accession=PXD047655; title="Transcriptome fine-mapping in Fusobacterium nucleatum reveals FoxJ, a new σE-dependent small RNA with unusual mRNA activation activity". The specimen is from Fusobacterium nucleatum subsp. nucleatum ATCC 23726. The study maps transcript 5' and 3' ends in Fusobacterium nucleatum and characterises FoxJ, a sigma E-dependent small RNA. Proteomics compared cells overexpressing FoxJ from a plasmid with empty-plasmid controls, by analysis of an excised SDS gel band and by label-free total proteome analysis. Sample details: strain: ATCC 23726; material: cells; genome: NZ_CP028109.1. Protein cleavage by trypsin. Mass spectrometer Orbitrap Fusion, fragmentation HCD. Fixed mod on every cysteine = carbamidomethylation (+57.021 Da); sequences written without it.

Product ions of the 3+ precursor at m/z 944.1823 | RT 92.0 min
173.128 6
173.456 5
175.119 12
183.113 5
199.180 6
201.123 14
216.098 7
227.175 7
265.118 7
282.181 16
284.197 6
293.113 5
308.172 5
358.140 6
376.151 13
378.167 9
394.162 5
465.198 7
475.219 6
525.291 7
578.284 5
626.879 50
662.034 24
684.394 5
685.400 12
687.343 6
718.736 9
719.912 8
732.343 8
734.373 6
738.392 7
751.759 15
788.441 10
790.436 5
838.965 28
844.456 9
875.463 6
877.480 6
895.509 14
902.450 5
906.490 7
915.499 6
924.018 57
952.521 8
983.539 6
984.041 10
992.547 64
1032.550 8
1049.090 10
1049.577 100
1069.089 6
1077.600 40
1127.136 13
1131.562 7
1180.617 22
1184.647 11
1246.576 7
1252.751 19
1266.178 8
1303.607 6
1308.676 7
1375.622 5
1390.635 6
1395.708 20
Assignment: ISVYDVGIHGITHADGLAVARPSGLVGR, 0.99
Calculated monoisotopic mass: 2829.5250 Da; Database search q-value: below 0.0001; Species: Fusobacterium nucleatum; Residues whose order the peaks leave open: G16-R21, P22-G27
What each peak is:
y20++ 992.547
y19++ 924.018
y13++ 626.879
y22++ 1077.600
y17++ 838.965
y13 1252.751
b3-H2O 282.181
b2 201.123
y18++ 895.509
y23++ 1127.136
y7 685.400
y1 175.119
y24++ 1184.647
y16++ 788.441
y21++ 1049.090
y20-NH3++ 984.041
internal-VYD 378.167
y25+++ 844.456
y25++ 1266.178
y15++ 719.912
internal-SVYD 465.198
y27+++ 906.490
y19-NH3++ 915.499
y22-NH3++ 1069.089
y20-H2O++ 983.539
internal-LAV 284.197
y26+++ 877.480
b7 734.373
a2 173.128
internal-GIH 308.172
y14++ 684.394
b2-H2O 183.113
b5 578.284
Another precursor seems to contribute: EYTVSQMPPLLQNPDR [z=2] - b2 293.113, b3 394.162, y8 952.521, y9 1049.577, y10 1180.617, y11 1308.676, y12 1395.708